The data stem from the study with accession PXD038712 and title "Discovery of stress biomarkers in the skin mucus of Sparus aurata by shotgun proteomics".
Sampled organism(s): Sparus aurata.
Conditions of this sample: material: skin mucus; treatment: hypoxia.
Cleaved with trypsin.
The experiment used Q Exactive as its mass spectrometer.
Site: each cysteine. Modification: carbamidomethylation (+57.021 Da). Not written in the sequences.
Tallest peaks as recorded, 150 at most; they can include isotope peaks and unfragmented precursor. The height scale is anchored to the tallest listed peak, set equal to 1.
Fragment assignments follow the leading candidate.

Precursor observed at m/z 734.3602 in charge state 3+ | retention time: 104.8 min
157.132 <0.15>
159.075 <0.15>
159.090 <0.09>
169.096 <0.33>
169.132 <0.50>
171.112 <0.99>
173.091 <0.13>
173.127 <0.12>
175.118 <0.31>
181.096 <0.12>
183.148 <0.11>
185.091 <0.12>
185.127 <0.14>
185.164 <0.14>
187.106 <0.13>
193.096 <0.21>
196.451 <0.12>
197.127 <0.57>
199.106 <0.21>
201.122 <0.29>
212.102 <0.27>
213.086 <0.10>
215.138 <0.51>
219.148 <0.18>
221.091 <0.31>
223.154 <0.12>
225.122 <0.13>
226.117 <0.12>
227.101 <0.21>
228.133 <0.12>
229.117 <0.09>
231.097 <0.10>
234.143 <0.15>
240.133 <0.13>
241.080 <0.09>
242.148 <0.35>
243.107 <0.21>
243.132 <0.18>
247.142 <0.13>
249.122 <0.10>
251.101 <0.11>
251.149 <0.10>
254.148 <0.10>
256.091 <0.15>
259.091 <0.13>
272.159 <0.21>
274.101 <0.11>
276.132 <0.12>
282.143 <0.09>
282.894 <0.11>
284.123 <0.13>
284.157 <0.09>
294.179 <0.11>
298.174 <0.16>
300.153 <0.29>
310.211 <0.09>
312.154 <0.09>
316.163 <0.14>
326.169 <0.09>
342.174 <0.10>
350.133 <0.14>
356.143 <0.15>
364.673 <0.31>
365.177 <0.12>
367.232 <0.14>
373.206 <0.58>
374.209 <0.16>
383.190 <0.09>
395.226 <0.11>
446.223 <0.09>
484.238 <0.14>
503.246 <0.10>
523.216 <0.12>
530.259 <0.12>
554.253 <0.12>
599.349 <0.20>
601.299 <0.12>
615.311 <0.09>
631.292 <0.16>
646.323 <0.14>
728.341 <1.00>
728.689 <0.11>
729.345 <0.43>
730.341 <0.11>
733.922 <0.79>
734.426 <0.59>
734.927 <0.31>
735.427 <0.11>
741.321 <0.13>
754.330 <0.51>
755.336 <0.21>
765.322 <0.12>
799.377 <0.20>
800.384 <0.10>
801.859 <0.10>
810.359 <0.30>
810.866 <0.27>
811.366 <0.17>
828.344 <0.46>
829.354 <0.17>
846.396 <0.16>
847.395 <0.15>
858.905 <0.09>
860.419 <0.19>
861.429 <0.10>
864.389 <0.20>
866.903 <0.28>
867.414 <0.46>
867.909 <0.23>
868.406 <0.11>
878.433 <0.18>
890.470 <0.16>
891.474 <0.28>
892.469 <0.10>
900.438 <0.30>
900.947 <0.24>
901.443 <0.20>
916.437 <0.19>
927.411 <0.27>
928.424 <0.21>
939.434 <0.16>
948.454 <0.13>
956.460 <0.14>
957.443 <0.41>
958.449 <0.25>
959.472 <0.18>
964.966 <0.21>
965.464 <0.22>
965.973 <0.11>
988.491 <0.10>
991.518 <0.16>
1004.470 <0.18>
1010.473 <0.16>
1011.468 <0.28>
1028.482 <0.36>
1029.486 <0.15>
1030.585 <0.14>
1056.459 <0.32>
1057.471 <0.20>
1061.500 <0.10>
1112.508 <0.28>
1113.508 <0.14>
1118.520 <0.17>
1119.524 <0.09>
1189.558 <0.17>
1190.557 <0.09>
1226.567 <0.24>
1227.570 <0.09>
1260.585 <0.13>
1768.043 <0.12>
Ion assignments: {"373.21": "y_3", "187.11": "y_3^2", "631.29": "y_5", "728.34": "y_6", "364.67": "y_6^2", "799.38": "y_7", "900.44": "y_8", "957.44": "y_9", "1028.48": "y_10", "312.15": "b_3", "383.19": "b_4", "530.26": "b_5", "916.44": "b_9", "484.24": "y_4-18", "939.43": "y_9-18", "1010.47": "y_10-18", "1011.47": "y_10-17", "284.16": "a_3", "728.69": "precursor-17^3", "242.15": "int. GIA", "276.13": "int. AFG", "282.14": "int. GLE-18", "284.12": "int. DPA", "300.15": "int. GLE", "316.16": "int. PAF", "356.14": "int. PEE", "615.31": "int. PAFGLE", "365.18": "y_6^2 isotope", "374.21": "y_3 isotope", "729.35": "y_6 isotope", "800.38": "y_7 isotope", "901.44": "y_8 isotope", "958.45": "y_9 isotope", "1029.49": "y_10 isotope"}
ID: VDPAFGLESSGIAGTAPEEPEK
Probability correct: 90%
Calculated monoisotopic mass: 2200.0536 Da; Error: +2.4 ppm; Intensity explained: 25%; Bonds covered: 11 of 21; Protein match: SWI/SNF related, matrix associated, actin dependent regulator of chromatin subfamily c member 2 (smarcc1a, A0A671UVZ3); Location: 745-766; Protein's organism: Sparus aurata